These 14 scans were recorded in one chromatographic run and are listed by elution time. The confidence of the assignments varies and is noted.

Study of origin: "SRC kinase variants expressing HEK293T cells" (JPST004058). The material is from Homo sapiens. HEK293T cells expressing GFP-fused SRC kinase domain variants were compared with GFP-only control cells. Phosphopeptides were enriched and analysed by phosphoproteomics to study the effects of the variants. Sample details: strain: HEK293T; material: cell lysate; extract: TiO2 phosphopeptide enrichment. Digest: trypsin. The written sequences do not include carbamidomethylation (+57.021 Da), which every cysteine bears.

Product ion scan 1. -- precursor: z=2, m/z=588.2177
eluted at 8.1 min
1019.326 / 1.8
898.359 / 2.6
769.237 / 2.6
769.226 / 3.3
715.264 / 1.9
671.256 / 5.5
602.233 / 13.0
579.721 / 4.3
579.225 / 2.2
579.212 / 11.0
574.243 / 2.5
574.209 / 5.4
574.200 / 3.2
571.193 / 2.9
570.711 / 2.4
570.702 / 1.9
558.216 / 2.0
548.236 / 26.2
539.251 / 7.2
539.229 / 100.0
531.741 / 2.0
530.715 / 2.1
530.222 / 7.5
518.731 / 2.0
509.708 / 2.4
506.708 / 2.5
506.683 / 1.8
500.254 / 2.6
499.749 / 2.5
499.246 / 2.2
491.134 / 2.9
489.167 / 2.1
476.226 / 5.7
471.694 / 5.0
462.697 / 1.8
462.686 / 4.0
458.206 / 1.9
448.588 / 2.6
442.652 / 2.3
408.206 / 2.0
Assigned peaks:
y4: 602.233
y5 +S(+79.97): 769.237
y7++ +SR: 506.683
b4: 574.200
b5 +P: 671.256
b4-H3PO4: 476.226
precursor-H3PO4++: 539.229
precursor-H2O++: 579.212
Interpretation: YSRS(+79.97)PY(+79.97)SR - 0.75 or YSRS(+79.97)PYS(+79.97)R - 0.05

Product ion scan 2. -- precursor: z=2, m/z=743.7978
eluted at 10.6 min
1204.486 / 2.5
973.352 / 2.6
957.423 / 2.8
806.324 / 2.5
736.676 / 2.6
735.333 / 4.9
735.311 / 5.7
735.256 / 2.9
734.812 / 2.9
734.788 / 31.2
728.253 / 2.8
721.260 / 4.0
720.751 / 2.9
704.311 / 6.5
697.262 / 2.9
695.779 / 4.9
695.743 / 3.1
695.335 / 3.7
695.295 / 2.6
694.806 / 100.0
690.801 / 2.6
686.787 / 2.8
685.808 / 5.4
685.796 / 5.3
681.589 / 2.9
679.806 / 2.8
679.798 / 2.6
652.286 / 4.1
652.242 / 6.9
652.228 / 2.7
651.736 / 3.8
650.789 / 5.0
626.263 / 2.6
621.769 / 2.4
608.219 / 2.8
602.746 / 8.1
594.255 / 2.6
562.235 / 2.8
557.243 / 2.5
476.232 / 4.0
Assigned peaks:
precursor-H3PO4++: 694.806
precursor-H2O++: 734.788
Interpretation: T(+79.97)PTPEPAEVET(+79.97)R - 0.30 or TPT(+79.97)PEPAEVET(+79.97)R - 0.20 or T(+79.97)PT(+79.97)PEPAEVETR - 0.10

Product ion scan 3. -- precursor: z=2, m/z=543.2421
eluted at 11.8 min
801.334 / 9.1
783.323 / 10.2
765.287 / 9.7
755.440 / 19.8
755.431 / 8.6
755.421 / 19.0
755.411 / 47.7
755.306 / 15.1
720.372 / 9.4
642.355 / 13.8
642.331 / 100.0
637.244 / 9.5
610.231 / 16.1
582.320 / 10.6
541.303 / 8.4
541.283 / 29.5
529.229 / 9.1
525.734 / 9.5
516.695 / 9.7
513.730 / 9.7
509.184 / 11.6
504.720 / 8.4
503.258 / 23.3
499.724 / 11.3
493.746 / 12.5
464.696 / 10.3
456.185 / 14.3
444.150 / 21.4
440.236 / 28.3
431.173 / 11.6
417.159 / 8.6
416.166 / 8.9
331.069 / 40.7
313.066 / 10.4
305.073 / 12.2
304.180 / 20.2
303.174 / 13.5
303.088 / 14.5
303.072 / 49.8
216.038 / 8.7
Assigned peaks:
y2 +QR: 303.174
y3 +H: 440.236
y4 +T: 541.283
y5 +T: 642.331
y6 +L: 755.421
y7++ +Y(+79.97): 499.724
b2 +SY(+79.97): 331.069
b3 +L: 444.150
b7++: 456.185
a2: 303.072
Interpretation: SY(+79.97)LTTHQR - 0.99

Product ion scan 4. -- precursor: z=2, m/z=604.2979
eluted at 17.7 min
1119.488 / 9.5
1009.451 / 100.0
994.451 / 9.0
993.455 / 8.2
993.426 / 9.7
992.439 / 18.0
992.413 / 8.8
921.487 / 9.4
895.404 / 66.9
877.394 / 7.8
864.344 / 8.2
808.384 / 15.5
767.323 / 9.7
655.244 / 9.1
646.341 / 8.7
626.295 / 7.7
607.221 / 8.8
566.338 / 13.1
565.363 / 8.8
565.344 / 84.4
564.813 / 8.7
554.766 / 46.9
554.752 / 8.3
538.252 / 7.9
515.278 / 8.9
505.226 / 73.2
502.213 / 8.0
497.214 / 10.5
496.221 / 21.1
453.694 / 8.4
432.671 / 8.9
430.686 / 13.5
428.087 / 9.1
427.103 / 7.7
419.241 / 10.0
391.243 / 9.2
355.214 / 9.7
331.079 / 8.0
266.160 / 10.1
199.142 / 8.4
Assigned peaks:
y3 +AHK: 355.214
y5 +PL: 565.344
y6 +Y(+79.97): 808.384
y7 +S: 895.404
y8 +N: 1009.451
y8++: 505.226
y9++ +V: 554.766
b2 +VV: 199.142
y2-H2O: 266.160
y7-H2O: 877.394
y8-NH3: 992.413
y8-H2O++: 496.221
internal PLAH: 419.241
Interpretation: VVNSY(+79.97)PLAHK - 0.99

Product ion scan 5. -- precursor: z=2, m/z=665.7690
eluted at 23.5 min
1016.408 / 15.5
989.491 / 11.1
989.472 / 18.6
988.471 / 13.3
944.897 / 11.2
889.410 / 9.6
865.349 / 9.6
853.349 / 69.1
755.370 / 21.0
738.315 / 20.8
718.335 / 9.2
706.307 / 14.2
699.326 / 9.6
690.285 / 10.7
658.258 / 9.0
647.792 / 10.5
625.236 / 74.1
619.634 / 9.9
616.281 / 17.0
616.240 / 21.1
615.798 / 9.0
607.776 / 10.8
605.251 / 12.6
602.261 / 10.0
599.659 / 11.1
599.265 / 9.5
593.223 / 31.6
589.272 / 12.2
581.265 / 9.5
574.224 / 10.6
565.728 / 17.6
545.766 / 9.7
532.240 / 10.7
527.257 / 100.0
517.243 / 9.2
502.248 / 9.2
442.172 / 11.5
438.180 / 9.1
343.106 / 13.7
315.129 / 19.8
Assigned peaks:
y5: 625.236
y6 +I: 738.315
y7 +D: 853.349
y8 +Y: 1016.408
y9++ +N: 565.728
b3 +AEN: 315.129
b5 +YD: 593.223
b6 +I: 706.307
y5-H3PO4: 527.257
y7-H3PO4: 755.370
y10-H3PO4++: 581.265
Interpretation: AENYDIPS(+79.97)ADR - 0.99

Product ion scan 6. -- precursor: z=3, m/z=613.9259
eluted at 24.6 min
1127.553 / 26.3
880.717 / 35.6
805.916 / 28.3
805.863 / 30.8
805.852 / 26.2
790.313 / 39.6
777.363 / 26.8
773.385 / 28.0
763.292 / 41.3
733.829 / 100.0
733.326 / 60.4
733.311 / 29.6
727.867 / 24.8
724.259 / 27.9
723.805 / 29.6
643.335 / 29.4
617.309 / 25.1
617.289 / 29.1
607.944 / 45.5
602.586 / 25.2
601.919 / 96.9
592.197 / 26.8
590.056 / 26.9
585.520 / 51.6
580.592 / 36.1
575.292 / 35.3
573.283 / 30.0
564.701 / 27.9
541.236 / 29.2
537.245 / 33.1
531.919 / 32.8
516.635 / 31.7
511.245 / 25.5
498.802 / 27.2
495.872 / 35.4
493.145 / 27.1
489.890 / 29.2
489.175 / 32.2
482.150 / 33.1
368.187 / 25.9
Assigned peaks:
y6++: 368.187
y12++: 733.326
y14+++ +GS: 537.245
b13++: 763.292
y13-H3PO4++: 727.867
y12++ iso1: 733.829
Interpretation: DDGSSM(+15.99)SFYVRPS(+79.97)PAK - 0.45 or DDGSSM(+15.99)SFY(+79.97)VRPSPAK - 0.35

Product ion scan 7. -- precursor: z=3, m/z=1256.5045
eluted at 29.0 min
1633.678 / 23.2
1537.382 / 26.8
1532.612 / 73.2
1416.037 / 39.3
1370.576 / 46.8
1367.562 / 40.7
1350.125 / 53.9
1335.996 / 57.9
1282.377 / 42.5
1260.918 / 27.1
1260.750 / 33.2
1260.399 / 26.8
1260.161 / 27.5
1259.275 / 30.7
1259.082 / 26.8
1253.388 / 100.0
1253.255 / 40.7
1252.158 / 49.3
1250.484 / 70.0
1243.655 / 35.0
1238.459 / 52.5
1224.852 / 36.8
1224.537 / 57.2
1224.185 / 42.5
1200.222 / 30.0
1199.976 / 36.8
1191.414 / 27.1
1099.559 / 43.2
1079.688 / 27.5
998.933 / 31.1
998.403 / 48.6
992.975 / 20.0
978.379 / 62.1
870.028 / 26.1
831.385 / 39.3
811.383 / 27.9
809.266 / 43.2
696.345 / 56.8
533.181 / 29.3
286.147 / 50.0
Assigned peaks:
y23++: 1335.996
b2 +RE: 286.147
b8: 811.383
b23++: 1199.976
precursor-H2O+++: 1250.484
Interpretation: REPGGWGAGASAPVEDDSDAETY(+79.97)GEENDEQGNYSK - 0.20 or REPGGWGAGAS(+79.97)APVEDDSDAETYGEENDEQGNYSK - 0.15 or REPGGWGAGASAPVEDDSDAETYGEENDEQGNY(+79.97)SK - 0.10 or REPGGWGAGASAPVEDDS(+79.97)DAETYGEENDEQGNYSK - 0.10

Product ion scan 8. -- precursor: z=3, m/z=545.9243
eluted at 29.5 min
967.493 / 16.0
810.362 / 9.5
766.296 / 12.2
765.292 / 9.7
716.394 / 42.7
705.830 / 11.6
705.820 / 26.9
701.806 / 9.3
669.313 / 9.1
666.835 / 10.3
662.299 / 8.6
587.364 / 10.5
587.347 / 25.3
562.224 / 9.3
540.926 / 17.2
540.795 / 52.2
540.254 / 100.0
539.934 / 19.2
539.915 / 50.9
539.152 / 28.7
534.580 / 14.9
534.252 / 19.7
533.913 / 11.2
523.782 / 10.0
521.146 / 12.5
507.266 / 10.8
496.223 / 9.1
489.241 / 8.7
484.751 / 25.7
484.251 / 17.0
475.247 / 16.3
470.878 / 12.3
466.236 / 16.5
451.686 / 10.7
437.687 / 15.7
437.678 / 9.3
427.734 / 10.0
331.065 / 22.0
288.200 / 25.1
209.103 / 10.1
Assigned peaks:
y2 +LR: 288.200
y5 +GLE: 587.347
y6 +E: 716.394
y9 +GGH: 967.493
y9++: 484.251
y10++ +I: 540.795
y11++ +Y(+79.97): 662.299
y12++ +S: 705.820
y9-H2O++: 475.247
b4-NH3: 539.152
b7-H2O: 765.292
b8-H2O++: 451.686
precursor-H2O+++: 539.915
precursor-NH3+++: 540.254
internal SY(+79.97): 331.065
Interpretation: QPSY(+79.97)IGGHEGLELR - 0.98

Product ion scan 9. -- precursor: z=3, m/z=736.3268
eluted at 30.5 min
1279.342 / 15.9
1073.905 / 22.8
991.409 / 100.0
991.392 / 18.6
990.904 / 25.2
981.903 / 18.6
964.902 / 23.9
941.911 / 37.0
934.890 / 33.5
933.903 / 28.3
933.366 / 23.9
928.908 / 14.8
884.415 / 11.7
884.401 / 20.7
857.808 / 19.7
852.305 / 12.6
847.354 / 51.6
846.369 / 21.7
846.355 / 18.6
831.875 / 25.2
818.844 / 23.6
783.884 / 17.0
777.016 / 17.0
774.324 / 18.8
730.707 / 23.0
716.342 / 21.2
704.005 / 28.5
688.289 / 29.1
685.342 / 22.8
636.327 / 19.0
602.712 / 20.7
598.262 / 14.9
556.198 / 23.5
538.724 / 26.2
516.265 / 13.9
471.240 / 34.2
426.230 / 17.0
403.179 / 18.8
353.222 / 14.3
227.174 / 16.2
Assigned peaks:
y5: 598.262
y14++: 774.324
y16++ +GS: 846.355
y19++ +DSS: 990.904
b2 +LI: 227.174
b5 +DSS: 516.265
y18-H3PO4++: 884.401
y19-H3PO4++: 941.911
y19-H2O++: 981.903
Interpretation: LIDSSGSAS(+79.97)VLTHSSSGNS(+79.97)LK - 0.10 or LIDSSGSASVLTHS(+79.97)SSGNS(+79.97)LK - 0.10 or LIDSSGSASVLT(+79.97)HSSSGNS(+79.97)LK - 0.05 or LIDSSGSASVLTHSS(+79.97)SGNS(+79.97)LK - 0.05

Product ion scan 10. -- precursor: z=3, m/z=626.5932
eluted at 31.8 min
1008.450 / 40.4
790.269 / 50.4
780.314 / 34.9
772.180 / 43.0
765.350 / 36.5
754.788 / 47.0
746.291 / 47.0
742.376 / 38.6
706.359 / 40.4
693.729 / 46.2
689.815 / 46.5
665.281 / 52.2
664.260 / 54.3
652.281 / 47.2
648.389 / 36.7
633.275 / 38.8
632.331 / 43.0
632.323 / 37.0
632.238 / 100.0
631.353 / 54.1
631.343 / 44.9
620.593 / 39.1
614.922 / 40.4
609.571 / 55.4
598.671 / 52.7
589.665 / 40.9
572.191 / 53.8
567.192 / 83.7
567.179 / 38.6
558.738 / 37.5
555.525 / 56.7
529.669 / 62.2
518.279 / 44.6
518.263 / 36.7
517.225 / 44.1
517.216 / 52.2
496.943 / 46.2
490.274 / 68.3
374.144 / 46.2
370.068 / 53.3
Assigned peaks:
y3 +Y(+79.97)VR: 517.216
y4 +D: 632.238
y5 +N: 746.291
y8++ +GSY(+79.97): 567.192
b4: 518.279
b5 +L: 631.353
y7-H2O++: 529.669
a4: 490.274
precursor-H2O+++: 620.593
Interpretation: RDVFLNGSY(+79.97)NDY(+79.97)VR - 0.50 or RDVFLNGS(+79.97)YNDY(+79.97)VR - 0.40

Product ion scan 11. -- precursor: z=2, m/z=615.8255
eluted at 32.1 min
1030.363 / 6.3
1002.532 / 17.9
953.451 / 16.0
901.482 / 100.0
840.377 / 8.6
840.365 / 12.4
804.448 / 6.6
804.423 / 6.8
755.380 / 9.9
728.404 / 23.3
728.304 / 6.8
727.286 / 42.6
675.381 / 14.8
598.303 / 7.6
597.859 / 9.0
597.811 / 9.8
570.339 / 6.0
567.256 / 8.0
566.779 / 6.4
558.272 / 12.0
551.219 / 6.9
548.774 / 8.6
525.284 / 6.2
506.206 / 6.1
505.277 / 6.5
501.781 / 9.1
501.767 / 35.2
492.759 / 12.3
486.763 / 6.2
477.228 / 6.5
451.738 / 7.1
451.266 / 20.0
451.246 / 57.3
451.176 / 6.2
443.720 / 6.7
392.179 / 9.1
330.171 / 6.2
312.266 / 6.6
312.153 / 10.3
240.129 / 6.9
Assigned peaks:
y4: 505.277
y6 +GL: 675.381
y7 +E: 804.423
y8 +P: 901.482
y8++: 451.246
y9 +T: 1002.532
y9++: 501.767
b3 +EVT: 330.171
y9-H2O++: 492.759
b3-H2O: 312.153
Interpretation: EVTPEGLQMVK - 0.99

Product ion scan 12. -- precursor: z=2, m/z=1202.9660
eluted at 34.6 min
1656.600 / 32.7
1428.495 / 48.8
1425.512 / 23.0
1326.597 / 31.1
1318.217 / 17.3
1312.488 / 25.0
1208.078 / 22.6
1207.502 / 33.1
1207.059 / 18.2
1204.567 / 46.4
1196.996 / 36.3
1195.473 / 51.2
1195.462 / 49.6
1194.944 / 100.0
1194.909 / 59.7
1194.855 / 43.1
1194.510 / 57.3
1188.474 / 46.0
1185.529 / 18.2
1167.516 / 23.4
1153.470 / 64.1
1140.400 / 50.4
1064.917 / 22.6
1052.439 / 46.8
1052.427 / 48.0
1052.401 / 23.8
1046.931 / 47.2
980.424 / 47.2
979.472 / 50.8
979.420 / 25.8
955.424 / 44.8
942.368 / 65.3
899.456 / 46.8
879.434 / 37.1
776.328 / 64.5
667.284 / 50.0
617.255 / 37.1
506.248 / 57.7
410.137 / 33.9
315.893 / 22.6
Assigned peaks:
y4: 506.248
y8: 979.420
y10 +TN: 1194.510
b3 +YDM: 410.137
b8: 1140.400
b10 +AT: 1312.488
Interpretation: YDMLQMDY(+79.97)ATNTQDEEETK - 0.90

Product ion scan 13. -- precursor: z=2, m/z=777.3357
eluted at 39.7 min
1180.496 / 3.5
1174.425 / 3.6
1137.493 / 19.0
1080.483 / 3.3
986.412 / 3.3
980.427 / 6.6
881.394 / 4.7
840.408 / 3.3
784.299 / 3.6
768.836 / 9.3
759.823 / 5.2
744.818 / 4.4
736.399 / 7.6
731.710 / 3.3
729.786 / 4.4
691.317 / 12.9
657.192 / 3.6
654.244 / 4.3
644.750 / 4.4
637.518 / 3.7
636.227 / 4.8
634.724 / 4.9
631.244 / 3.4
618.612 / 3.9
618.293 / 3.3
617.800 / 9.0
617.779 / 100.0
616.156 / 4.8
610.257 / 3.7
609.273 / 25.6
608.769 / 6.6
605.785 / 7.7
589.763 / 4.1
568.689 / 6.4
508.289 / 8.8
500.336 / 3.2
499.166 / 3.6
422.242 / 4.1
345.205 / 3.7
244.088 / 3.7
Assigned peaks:
y4: 508.289
y6 +VE: 736.399
y8 +TY(+79.97): 1080.483
y9 +G: 1137.493
y10++ +P: 617.779
y11++ +F: 691.317
y10-H2O++: 608.769
y10-NH3++: 609.273
precursor-NH3++: 768.836
Interpretation: GDFPGTY(+79.97)VEYIGR - 0.95

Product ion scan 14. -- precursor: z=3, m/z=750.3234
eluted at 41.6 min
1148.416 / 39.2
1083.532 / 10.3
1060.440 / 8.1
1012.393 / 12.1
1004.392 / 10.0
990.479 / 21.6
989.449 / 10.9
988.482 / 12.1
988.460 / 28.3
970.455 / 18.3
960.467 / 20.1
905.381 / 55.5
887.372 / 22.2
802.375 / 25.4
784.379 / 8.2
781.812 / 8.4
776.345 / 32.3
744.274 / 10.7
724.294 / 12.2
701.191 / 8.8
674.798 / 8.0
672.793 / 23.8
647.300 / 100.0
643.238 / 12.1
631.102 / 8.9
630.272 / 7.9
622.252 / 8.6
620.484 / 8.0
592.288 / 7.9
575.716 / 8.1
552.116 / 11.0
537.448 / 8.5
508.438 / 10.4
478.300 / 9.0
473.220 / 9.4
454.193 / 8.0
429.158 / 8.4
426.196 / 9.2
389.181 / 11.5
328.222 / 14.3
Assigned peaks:
y6: 647.300
y7 +E: 776.345
y8 +E: 905.381
y9 +Y(+79.97): 1148.416
y11++ +WL: 724.294
y12++ +D: 781.812
b3 +LLT: 328.222
b7: 802.375
b8 +W: 988.460
y6-NH3: 630.272
y8-H2O: 887.372
y10-H2O++: 622.252
b7-H2O: 784.379
b8-H2O: 970.455
b9-H2O: 1083.532
a8: 960.467
Interpretation: LLTETEDWLY(+79.97)EEGEDQAK - 0.90